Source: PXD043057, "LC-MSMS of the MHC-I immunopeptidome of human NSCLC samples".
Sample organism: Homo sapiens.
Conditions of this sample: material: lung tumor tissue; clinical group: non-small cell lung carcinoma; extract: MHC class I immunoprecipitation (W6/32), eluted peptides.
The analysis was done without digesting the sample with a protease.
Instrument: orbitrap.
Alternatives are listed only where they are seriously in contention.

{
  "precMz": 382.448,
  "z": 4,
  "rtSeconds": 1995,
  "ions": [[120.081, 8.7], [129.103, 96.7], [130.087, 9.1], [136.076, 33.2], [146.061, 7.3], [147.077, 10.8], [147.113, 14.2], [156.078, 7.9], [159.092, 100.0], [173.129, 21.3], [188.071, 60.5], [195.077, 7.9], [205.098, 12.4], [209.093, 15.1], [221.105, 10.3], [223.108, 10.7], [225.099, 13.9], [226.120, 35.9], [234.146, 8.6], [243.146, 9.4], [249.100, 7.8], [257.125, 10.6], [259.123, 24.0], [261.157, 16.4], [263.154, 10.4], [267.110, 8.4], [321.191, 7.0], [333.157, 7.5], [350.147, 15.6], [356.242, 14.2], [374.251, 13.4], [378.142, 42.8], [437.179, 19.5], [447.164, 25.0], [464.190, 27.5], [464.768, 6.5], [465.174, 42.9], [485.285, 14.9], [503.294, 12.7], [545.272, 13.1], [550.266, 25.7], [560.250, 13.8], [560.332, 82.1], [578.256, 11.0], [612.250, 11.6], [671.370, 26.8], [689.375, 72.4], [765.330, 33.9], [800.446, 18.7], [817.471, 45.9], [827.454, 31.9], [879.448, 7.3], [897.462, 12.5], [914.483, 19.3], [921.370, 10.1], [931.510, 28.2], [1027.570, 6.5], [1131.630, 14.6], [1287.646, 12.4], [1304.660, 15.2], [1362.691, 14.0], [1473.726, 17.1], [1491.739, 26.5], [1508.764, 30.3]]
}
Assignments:
159.092: immonium W
205.098: y1
356.242: internal-ARK
378.142: b3-H2O
465.174: b4-H2O
485.285: internal-KEAR
560.332: y4
578.256: b5-H2O
671.370: y5-H2O
689.375: y5
800.446: y6-NH3
817.471: y6
914.483: y7-NH3
931.510: y7
1027.570: y8-NH3
1131.630: y9
Hits:
1) EEHSLNKEARKW (98%)
Mods: none
Chemical formula: C66H103N21O21
Theoretical neutral mass: 1525.7637 Da
Intensity explained: 39%
Bonds covered: 6 of 11
Protein's organism: Homo sapiens
Measured neutral mass: 1525.763 Da
Order not shown by the fragments: E1-H3, S4-L5, A9-K11